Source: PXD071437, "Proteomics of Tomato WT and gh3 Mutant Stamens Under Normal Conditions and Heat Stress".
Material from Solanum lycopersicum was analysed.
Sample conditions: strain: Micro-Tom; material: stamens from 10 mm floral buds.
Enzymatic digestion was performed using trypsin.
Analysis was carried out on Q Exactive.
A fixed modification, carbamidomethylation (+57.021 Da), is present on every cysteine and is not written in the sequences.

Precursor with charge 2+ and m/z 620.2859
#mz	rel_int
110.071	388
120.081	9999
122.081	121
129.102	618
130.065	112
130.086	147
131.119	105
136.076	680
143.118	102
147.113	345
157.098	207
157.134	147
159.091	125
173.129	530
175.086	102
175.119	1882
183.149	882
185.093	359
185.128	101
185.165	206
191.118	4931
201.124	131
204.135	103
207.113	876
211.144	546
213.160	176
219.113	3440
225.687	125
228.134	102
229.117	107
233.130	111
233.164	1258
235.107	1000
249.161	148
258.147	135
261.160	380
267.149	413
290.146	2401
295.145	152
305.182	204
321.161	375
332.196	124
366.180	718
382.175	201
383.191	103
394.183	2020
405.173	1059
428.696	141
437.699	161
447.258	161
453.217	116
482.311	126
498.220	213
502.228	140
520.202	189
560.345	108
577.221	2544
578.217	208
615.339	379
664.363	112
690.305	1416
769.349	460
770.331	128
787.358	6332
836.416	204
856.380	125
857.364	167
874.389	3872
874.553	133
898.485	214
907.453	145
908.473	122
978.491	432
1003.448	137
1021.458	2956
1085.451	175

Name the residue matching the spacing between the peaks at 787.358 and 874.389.
They sit 87.031 apart, and that matches serine (S) (residue mass 87.032).

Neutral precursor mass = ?
The m/z less the proton mass (1.00728), all multiplied by 2, is 1238.557 Da.

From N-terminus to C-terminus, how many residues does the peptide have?
Number of residues: 11.

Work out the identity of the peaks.
175.119 → y1 +R
290.146 → y2 +D
405.173 → y3 +D
520.202 → y4 +D
577.221 → y5 +G
690.305 → y6 +L
787.358 → y7 +P
394.183 → y7^2
874.389 → y8 +S
437.699 → y8^2
1021.458 → y9 +F
219.113 → b2 +AF
366.180 → b3 +F
453.217 → b4 +S
769.349 → y7-H2O
770.331 → y7-NH3
856.380 → y8-H2O
857.364 → y8-NH3
428.696 → y8-H2O^2
1003.448 → y9-H2O
502.228 → y9-H2O^2
191.118 → a2
157.098 → internal SP-CO
183.149 → internal PL-CO
185.093 → internal SP
207.113 → internal FS-CO
211.144 → internal PL
235.107 → internal FS
267.149 → internal FF-CO
295.145 → internal FF
382.175 → internal FFS
383.191 → internal PLGD
498.220 → internal PLGDD
120.081 → Imm-F

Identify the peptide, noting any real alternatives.
AFFSPLGDDDR
Est. probability: 99%
Alternatives: -

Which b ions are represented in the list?
b2, b3 and b4.